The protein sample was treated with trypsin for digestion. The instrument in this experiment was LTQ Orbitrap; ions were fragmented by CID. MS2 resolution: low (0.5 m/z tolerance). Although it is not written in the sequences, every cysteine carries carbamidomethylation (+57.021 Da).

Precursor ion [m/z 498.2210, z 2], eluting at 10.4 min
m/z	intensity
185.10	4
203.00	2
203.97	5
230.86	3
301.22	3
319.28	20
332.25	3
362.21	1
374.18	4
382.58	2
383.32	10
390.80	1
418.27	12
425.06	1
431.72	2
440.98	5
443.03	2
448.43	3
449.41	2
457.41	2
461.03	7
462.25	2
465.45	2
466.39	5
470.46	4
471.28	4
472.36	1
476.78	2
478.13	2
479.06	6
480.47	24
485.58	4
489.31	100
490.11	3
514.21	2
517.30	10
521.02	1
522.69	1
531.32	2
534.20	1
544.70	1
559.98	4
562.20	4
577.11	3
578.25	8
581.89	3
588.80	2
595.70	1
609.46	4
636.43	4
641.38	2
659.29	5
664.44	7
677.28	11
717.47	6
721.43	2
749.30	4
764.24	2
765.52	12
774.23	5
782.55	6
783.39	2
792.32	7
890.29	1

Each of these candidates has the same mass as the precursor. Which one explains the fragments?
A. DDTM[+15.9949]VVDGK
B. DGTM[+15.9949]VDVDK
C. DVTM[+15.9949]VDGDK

A, which is DDTM[+15.9949]VVDGK. b and y ion matches: 14 for A, 1 for B and 5 for C.

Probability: 0.99
Identified fragments: 203.00 is a2, 203.97 is y2, 301.22 is y3-H2O, 319.28 is y3, 332.25 is b3, 383.32 is y7++, 418.27 is y4, 461.03 is b4-H2O, 479.06 is b4, 489.31 is p-H2O++, 517.30 is y5, 578.25 is b5, 659.29 is b6-H2O, 664.44 is y6, 677.28 is b6, 765.52 is y7, 774.23 is b7-H2O, 792.32 is b7